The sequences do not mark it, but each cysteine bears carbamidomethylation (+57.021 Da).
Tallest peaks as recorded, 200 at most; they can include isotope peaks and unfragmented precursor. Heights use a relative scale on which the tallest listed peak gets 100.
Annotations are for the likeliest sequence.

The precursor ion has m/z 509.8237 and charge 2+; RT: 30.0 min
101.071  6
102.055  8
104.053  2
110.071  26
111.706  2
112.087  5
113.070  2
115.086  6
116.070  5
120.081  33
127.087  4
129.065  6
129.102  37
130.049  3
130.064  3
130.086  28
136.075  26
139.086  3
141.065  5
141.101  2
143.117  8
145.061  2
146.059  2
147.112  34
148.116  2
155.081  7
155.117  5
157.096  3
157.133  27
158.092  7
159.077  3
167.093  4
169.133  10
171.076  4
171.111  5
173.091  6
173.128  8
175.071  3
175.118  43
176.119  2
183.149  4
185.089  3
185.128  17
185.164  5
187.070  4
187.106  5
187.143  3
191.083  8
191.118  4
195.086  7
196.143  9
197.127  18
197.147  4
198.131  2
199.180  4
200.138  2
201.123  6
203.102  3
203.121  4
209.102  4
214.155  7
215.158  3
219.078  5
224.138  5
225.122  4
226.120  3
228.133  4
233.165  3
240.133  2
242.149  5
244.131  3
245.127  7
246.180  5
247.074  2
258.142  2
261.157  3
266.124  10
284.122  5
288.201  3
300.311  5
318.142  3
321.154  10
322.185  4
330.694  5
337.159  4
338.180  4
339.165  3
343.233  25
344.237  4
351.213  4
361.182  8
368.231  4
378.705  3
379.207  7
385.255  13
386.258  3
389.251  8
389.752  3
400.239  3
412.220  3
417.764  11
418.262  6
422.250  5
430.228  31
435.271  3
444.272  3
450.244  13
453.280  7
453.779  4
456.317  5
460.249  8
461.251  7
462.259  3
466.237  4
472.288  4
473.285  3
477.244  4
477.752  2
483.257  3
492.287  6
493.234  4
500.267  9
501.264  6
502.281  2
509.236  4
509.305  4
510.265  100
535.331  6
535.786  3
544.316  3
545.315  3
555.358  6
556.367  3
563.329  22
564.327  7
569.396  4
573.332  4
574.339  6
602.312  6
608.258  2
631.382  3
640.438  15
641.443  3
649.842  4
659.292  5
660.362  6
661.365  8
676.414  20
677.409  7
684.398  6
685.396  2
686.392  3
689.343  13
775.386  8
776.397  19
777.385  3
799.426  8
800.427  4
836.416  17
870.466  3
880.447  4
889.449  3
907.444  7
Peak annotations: {"110.07": "Imm-H", "129.10": "y1-18", "130.09": "y1-17", "147.11": "y1", "148.12": "y1 isotope", "157.13": "a2", "185.13": "b2", "214.16": "a3", "215.16": "a3 isotope", "224.14": "b3-18", "242.15": "b3", "246.18": "y2", "266.12": "internal-AGH", "322.19": "internal-HAL", "337.16": "internal-AGHA", "343.23": "y3", "344.24": "y3 isotope", "351.21": "a4", "379.21": "b4", "389.25": "y7^2", "389.75": "y7^2 isotope", "417.76": "y8^2", "418.26": "y8^2 isotope", "422.25": "a5", "435.27": "internal-HALL", "450.24": "b5", "453.28": "y9^2", "453.78": "y9^2 isotope", "456.32": "y4", "535.33": "a6", "545.32": "b6-18", "563.33": "b6", "564.33": "b6 isotope", "569.40": "y5", "640.44": "y6", "641.44": "y6 isotope", "676.41": "b7"}
Putative IDs:
1. LAGHALLPVK, 0.99
Chemical formula: C48H83N13O11
Theoretical neutral mass: 1017.6335 Da
Mass error: -0.6 ppm
Share of listed intensity explained: 33%
Backbone bonds with an ion: 9 of 9
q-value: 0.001

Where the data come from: Proteolysis was carried out with trypsin. Tandem mass spectra were obtained on Q Exactive HF-X.